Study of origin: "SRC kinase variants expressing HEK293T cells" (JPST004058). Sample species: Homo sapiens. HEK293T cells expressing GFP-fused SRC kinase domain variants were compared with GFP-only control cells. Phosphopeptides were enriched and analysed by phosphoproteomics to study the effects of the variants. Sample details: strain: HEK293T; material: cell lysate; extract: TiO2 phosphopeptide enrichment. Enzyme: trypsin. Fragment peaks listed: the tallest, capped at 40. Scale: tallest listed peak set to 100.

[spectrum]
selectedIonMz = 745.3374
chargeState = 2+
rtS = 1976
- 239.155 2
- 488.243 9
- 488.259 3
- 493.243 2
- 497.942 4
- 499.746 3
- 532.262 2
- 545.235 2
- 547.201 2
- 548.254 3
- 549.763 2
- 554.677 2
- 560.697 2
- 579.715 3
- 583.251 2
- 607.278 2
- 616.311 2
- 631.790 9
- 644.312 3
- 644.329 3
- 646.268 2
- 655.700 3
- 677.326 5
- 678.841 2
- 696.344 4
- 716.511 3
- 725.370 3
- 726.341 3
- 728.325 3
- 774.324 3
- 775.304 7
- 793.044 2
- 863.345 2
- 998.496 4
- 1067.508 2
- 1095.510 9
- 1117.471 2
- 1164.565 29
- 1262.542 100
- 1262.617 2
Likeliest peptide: NIPS(ph)PGQLDPDTR (0.99)
Formula: C59H97N18O25P
Observed mass: 1488.660 Da
Fragment matches: 1262.542 y11, 1164.565 y11-H3PO4, 488.243 y4, 696.344 parent-H3PO4 2+, 998.496 y9, 774.324 b7, 499.746 y9 2+, 583.251 y10 2+, 646.268 b6, 1067.508 y10-H3PO4